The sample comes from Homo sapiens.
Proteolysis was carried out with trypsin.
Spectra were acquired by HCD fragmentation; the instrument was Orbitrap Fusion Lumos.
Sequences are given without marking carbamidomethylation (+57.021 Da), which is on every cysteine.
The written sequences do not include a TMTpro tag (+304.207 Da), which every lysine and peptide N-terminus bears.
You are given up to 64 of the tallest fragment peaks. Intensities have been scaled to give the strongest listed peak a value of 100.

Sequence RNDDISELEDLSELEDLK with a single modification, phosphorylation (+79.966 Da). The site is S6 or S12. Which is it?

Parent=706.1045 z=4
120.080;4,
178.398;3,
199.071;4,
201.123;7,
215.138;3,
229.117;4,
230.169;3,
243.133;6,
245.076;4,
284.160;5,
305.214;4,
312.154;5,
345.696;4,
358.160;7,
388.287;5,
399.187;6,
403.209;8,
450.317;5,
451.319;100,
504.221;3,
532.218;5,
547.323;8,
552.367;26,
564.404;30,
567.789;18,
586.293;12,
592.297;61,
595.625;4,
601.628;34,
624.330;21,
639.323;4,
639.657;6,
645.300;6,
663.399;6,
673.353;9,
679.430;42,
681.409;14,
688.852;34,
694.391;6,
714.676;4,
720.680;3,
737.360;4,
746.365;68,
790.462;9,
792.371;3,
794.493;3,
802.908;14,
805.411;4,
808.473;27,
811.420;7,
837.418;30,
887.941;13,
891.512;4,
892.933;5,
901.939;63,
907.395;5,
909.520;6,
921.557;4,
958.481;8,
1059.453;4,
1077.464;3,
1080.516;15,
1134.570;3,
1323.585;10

The ions b8++ at 624.330, b9++ at 688.852 and b10++ at 746.365 fit S12 and not S6. The modification is placed on S12, which gives RNDDISELEDLS(+79.97)ELEDLK.

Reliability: confident, 99%
Peak annotations:
  451.319 y1
  746.365 b10++
  901.939 b13-H3PO4++
  679.430 y3
  688.852 b9++
  564.404 y2
  837.418 b12-H3PO4++
  808.473 y4
  624.330 b8++
  567.789 b7++
  1080.516 b16-H3PO4++
  802.908 b11++
  673.353 b3-NH3
  790.462 y4-H2O
  403.209 b4++
  958.481 b14-H3PO4++
  201.123 internal IS
  358.160 internal LED
  243.133 internal EL
  805.411 b4
  345.696 b3++
  737.360 b10-H2O++
  305.214 tag ion
  921.557 y5
  245.076 internal ED
  229.117 internal DI
  215.138 internal EL-CO
  1134.570 b7